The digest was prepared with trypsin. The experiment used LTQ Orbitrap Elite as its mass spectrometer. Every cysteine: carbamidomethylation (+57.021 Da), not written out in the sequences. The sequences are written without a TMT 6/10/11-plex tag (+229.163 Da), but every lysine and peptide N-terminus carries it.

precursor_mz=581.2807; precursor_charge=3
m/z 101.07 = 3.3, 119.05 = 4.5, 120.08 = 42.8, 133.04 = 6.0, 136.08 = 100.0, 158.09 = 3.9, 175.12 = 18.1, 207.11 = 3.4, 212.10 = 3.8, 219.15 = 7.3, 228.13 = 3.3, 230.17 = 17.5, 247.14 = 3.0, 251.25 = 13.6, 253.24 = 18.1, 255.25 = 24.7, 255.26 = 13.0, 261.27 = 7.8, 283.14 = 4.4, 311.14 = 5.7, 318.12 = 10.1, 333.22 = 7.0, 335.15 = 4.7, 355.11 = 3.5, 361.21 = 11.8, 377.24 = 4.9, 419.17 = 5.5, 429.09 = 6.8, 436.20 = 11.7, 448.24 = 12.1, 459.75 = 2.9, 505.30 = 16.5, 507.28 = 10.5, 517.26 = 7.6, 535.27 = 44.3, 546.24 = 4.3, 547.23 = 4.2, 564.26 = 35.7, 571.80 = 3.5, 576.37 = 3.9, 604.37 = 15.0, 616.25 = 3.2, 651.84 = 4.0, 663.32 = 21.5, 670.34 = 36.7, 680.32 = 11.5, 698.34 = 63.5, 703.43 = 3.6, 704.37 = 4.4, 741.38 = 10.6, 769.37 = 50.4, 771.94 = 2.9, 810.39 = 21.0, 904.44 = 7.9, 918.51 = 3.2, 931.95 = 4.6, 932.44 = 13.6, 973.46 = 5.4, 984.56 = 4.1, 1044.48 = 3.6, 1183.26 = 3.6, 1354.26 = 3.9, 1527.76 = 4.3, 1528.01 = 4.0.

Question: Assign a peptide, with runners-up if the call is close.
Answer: {"MSSYAYFVQTCR": "99%"}

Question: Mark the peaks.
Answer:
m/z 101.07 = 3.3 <imm. Q>, 119.05 = 4.5 <?>, 120.08 = 42.8 <imm. F>, 133.04 = 6.0 <imm. C(cam)>, 136.08 = 100.0 <imm. Y>, 158.09 = 3.9 <y1-17>, 175.12 = 18.1 <y1>, 207.11 = 3.4 <?>, 212.10 = 3.8 <?>, 219.15 = 7.3 <int. FV-28>, 228.13 = 3.3 <int. VQ>, 230.17 = 17.5 <cleaved tag>, 247.14 = 3.0 <int. FV>, 251.25 = 13.6 <?>, 253.24 = 18.1 <?>, 255.25 = 24.7 <?>, 255.26 = 13.0 <?>, 261.27 = 7.8 <?>, 283.14 = 4.4 <int. YF-28>, 311.14 = 5.7 <int. YF>, 318.12 = 10.1 <y2-17>, 333.22 = 7.0 <a1>, 335.15 = 4.7 <y2>, 355.11 = 3.5 <?>, 361.21 = 11.8 <b1>, 377.24 = 4.9 <?>, 419.17 = 5.5 <y3-17>, 429.09 = 6.8 <?>, 436.20 = 11.7 <y3>, 448.24 = 12.1 <b2>, 459.75 = 2.9 <?>, 505.30 = 16.5 <?>, 507.28 = 10.5 <a3>, 517.26 = 7.6 <b3-18>, 535.27 = 44.3 <b3>, 546.24 = 4.3 <y4-18>, 547.23 = 4.2 <y4-17>, 564.26 = 35.7 <y4>, 571.80 = 3.5 <?>, 576.37 = 3.9 <?>, 604.37 = 15.0 <?>, 616.25 = 3.2 <?>, 651.84 = 4.0 <?>, 663.32 = 21.5 <y5>, 670.34 = 36.7 <a4>, 680.32 = 11.5 <b4-18>, 698.34 = 63.5 <b4>, 703.43 = 3.6 <?>, 704.37 = 4.4 <?>, 741.38 = 10.6 <a5>, 769.37 = 50.4 <b5>, 771.94 = 2.9 <?>, 810.39 = 21.0 <y6>, 904.44 = 7.9 <a6>, 918.51 = 3.2 <?>, 931.95 = 4.6 <?>, 932.44 = 13.6 <b6>, 973.46 = 5.4 <y7>, 984.56 = 4.1 <?>, 1044.48 = 3.6 <y8>, 1183.26 = 3.6 <?>, 1354.26 = 3.9 <?>, 1527.76 = 4.3 <?>, 1528.01 = 4.0 <?>.

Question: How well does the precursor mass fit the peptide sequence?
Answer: That is an error of +2.1 ppm, since the calculated m/z is 581.2795.

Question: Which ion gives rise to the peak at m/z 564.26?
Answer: m/z 564.26 corresponds to y4, i.e. the last 4 residues (QTCR), charge 1+.

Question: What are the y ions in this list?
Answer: y1, y2, y3, y4, y5, y6, y7 and y8.